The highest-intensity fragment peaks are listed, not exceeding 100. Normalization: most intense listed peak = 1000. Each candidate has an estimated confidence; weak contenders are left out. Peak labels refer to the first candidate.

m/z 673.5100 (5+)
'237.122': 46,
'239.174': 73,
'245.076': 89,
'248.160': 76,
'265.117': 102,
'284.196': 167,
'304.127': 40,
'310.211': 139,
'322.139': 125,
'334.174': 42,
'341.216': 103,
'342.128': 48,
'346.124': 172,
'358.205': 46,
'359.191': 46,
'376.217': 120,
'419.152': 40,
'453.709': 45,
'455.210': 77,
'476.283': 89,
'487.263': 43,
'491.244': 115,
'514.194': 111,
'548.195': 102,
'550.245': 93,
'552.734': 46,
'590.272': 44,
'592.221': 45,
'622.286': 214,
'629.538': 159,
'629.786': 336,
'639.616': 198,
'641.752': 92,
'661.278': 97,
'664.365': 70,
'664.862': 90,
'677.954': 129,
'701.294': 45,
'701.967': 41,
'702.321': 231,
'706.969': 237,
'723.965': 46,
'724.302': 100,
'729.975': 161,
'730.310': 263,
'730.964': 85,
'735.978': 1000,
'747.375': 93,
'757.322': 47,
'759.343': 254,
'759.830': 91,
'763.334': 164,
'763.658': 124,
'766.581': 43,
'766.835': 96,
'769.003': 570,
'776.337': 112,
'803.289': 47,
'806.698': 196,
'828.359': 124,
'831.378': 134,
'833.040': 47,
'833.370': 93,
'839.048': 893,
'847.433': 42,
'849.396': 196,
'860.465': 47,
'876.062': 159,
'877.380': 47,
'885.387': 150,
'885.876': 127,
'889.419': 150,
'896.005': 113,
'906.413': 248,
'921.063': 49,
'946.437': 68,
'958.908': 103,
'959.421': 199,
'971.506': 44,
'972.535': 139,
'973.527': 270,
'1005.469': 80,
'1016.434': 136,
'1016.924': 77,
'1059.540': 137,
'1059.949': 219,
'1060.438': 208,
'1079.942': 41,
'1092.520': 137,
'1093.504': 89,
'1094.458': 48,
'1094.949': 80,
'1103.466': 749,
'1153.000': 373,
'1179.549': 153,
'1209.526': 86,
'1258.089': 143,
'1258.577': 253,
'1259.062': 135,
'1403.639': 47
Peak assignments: y2 +TK 248.160; y3 +Q 376.217; y4 +D 491.244; y5 +M 622.286; y6 +H 759.343; y7 +F 906.413; y7 2+ 453.709; y8 +V 1005.469; y9 +S 1092.520; y10 +S 1179.549; y10 2+ 590.272; y12 +SH 1403.639; y12 2+ 702.321; y13 2+ +D 759.830; y14 2+ +H 828.359; y15 2+ +N 885.387; y16 2+ +F 958.908; y16 3+ 639.616; y17 2+ +D 1016.434; y17 3+ 677.954; y18 2+ +S 1059.949; y18 3+ 706.969; y19 2+ +S 1103.466; y19 3+ 735.978; y20 2+ +V 1153.000; y20 3+ 769.003; y21 2+ +L 1209.526; y21 3+ 806.698; y22 3+ +P 839.048; b3 +GIL 284.196; b4 +G 341.216; b8 849.396; b9 +P 946.437; b10 +L 1059.540; y3-H2O 358.205; y3-NH3 359.191; y4-H2O 2+ 237.122; y19-H2O 2+ 1094.458; y19-NH3 2+ 1094.949; b8-H2O 831.378; internal DE 245.076; internal YT 265.117; internal GYT-H2O 304.127; internal PLV 310.211; internal GYT 322.139; internal LGY 334.174; internal DEP 342.128; internal TDE 346.124; internal DEPL 455.210
Possible sequences:
#1 GILGYTDEPLVSSDFNHDSHSSVFHMDQTK [99%]
Mods: none
Theoretical neutral mass: 3362.5150 Da
Error: -0.4 ppm
Bonds covered: 22 of 29
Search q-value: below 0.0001
Observed mass: 3362.514 Da
Stretches of unproven order: G1-L3, Y5-E8, S19-H20, T29-K30

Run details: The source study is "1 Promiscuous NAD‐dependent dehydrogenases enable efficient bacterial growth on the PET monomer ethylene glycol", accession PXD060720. Organism of origin: Paracoccus denitrificans SD1. Conditions of this sample: material: cells. The protein sample was treated with trypsin for digestion. How were the spectra acquired? On Orbitrap Exploris 480, using HCD.